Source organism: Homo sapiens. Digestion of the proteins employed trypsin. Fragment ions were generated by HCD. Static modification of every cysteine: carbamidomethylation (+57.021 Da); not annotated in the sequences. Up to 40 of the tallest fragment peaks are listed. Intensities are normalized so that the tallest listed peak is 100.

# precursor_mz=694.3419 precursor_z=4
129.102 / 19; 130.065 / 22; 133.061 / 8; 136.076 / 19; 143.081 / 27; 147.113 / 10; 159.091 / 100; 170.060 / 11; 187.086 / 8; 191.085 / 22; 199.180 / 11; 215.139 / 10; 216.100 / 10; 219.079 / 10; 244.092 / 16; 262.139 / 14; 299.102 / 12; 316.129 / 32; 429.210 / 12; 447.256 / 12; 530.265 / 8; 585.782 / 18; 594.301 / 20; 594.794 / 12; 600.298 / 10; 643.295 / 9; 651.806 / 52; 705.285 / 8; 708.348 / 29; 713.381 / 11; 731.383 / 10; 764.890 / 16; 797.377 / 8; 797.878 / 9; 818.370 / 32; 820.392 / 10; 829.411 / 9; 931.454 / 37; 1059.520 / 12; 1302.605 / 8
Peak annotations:
y1 +K 147.11
y2 +D 262.14
y4 +GK 447.26
y6 +HF 731.38
y9 +AQE 1059.52
y9^2 530.27
y11 +N(+0.98)Q 1302.61
y11^2 651.81
y12^2 +L 708.35
y13^2 +L 764.89
y14^2 +E 829.41
b2 +SM 219.08
b7 705.29
b8 +L 818.37
b9 +I 931.45
y1-H2O 129.10
y10-NH3^2 585.78
y11-NH3^2 643.30
a2 191.09
int. N(+0.98)Q 244.09
int. WE 316.13
int. IWE 429.21
W immonium 159.09
Assignment: SMGGKEDLIWELLN(+0.98)QAQEHFGKDK, probability 60%; SMGGKEDLIWELLNQ(+0.98)AQEHFGKDK, probability 40%
The site of the modification is ambiguous.
Protein: Serotransferrin (TF, P02787) | Protein positions: 274-297 | Precursor neutral mass: 2773.338 Da